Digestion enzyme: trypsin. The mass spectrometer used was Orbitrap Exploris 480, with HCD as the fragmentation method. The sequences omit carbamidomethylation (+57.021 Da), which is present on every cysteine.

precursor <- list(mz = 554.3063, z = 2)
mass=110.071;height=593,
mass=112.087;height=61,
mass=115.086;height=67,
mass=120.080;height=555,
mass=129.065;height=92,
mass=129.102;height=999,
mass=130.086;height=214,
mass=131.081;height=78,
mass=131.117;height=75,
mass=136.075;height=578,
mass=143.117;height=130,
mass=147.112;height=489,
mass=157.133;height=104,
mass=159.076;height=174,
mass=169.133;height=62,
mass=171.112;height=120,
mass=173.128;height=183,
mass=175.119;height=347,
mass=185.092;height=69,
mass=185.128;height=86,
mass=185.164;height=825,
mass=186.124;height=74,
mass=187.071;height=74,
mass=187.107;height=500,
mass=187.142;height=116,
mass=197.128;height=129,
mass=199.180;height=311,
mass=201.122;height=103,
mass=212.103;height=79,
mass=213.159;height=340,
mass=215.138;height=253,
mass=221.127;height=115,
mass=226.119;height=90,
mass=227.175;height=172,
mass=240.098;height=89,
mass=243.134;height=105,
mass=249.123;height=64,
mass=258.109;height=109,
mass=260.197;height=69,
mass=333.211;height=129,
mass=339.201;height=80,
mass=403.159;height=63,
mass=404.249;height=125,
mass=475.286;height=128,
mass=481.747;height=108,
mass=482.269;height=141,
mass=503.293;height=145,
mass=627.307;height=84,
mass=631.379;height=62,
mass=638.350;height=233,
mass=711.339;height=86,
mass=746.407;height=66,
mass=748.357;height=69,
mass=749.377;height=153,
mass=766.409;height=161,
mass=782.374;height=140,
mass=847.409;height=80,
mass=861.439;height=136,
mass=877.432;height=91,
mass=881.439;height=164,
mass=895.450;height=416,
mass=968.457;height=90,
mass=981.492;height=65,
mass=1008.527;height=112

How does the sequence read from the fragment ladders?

With m/z 554.3063 and charge 2+, the precursor has a neutral mass of 1106.598 Da.

Here is the y series, read from the C-terminus and starting from water plus a proton (19.018):
y1 147.112: +128.094 = K
y? 333.211: +186.099 = maybe W, or S + V; order not shown
y? 404.249: +71.038 = A
y? 475.286: +71.037 = A
y? 638.350: +163.064 = Y
y? 766.409: +128.059 = Q
y? 895.450: +129.041 = E
y? 1008.527: +113.077 = L/I
Final y -> MH+: 99.08 = V

So far the sequence reads VLEQYAA{186.099}K, with masses in place of the unread parts. L stands for leucine or isoleucine, which have the same mass.

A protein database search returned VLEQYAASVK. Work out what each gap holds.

SV accounts for the 186.099 gap (calc. 186.100).
Whole peptide: calculated 1106.597 Da, measured 1106.598.

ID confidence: confident
Fragment ions: 129.102 -> y1-H2O | 130.086 -> y1-NH3 | 136.075 -> imm. Y | 147.112 -> y1 | 185.164 -> a2 | 213.159 -> b2 | 333.211 -> y3 | 404.249 -> y4 | 475.286 -> y5 | 638.350 -> y6 | 749.377 -> y7-NH3 | 766.409 -> y7 | 877.432 -> y8-H2O | 895.450 -> y8 | 1008.527 -> y9